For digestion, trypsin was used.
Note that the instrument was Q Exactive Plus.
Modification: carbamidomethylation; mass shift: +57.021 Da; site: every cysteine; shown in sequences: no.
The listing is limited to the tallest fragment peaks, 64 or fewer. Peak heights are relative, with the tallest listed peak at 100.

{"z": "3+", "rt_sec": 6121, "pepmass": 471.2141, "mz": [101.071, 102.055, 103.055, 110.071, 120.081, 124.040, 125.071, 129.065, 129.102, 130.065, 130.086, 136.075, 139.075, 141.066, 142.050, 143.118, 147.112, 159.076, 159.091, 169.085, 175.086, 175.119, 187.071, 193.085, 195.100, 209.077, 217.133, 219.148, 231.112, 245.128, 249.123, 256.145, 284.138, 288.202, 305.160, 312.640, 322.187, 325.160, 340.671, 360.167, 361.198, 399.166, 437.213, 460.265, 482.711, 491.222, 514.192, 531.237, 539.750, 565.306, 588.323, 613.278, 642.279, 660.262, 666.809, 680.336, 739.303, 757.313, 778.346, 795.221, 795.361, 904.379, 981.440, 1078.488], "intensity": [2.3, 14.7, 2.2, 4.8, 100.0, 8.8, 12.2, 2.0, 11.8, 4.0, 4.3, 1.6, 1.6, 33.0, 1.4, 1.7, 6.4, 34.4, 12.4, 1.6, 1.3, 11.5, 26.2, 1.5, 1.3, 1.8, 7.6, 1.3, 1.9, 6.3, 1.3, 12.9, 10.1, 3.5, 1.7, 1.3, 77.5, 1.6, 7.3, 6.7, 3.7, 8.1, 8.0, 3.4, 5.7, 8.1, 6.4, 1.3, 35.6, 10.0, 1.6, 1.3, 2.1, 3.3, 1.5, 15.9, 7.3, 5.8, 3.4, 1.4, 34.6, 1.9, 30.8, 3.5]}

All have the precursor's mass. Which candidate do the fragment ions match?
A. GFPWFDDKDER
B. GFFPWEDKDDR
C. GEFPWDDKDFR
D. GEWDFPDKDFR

Choice C, GEFPWDDKDFR. Tally of matched b and y ions: 1 for A, 1 for B, 13 for C and 8 for D.

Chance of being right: 99%
Ions assigned:
175.12  y1
322.19  y2
437.21  y3
565.31  y4
680.34  y5
340.67  y5++
795.36  y6
981.44  y7
491.22  y7++
1078.49  y8
539.75  y8++
360.17  y8+++
613.28  y9++
187.07  b2
305.16  y2-NH3
482.71  y7-NH3++
531.24  y8-NH3++
159.08  a2
217.13  internal FP-CO
245.13  internal FP
256.15  internal PW-CO
284.14  internal PW
399.17  internal PWD
514.19  internal PWDD
757.31  internal PWDDKD
102.06  imm E
120.08  imm F
159.09  imm W